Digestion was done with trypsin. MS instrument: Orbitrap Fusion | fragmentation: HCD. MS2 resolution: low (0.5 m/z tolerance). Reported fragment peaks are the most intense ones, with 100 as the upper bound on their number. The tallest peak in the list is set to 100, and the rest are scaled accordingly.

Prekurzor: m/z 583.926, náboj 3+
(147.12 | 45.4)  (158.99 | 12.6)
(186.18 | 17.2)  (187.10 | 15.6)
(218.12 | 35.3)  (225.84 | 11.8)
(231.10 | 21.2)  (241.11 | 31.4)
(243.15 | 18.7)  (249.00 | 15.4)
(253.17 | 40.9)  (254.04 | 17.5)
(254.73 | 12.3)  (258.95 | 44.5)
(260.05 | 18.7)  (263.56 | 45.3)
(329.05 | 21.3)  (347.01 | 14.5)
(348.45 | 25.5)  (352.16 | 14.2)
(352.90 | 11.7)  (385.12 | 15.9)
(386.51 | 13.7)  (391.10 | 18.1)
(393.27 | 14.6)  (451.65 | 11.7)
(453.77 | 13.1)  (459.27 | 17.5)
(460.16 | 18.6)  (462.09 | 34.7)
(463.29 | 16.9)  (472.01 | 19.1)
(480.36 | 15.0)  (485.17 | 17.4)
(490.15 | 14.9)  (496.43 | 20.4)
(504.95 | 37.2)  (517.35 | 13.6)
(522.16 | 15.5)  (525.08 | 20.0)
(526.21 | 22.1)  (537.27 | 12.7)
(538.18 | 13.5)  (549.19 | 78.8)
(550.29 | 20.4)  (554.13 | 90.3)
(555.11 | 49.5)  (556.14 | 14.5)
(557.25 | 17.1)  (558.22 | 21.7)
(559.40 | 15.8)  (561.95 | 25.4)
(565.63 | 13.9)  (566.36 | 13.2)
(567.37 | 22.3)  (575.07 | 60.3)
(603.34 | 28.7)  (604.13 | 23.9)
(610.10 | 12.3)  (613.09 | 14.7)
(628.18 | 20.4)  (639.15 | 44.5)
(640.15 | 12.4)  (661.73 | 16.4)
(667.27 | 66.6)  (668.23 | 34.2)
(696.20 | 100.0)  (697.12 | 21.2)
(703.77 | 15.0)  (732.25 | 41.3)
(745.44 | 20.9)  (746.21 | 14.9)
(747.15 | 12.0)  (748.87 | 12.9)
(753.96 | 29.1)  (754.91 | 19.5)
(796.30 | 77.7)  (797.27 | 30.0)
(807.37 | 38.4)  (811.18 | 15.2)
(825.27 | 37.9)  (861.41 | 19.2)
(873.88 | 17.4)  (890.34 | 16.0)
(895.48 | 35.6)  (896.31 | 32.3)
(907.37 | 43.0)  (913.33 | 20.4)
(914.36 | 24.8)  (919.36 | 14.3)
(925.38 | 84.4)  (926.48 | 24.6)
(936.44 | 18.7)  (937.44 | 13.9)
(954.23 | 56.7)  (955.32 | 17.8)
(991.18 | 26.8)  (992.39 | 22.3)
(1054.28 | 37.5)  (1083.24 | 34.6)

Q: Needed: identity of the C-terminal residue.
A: Lysine (K)

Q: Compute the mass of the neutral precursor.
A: Mass (neutral) 1748.756 Da, computed as (m/z − 1.00728) × 3.

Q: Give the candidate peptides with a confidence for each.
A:
* RM(+15.99)SYLEEEFSDEAK (prob. 99%)

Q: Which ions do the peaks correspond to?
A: 147.12 y1 | 218.12 y2 | 329.05 y3-H2O | 347.01 y3 | 391.10 b3 | 462.09 y4 | 549.19 y5 | 550.29 y5 iso1 | 554.13 b4 | 667.27 b5 | 668.23 b5 iso1 | 696.20 y6 | 697.12 y6 iso1 | 796.30 b6 | 825.27 y7 | 925.38 b7 | 926.48 b7 iso1 | 954.23 y8 | 955.32 y8 iso1 | 1054.28 b8 | 1083.24 y9

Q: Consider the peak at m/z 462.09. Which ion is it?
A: The m/z 462.09 peak is y4, meaning the last 4 residues (DEAK), charge 1+.

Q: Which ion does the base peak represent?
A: The peak at m/z 696.20 belongs to y6, i.e. the last 6 residues (FSDEAK), charge 1+.

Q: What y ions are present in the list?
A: y1, y2, y3, y4, y5, y6, y7, y8 and y9.

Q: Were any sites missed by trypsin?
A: 1 altogether: after R1.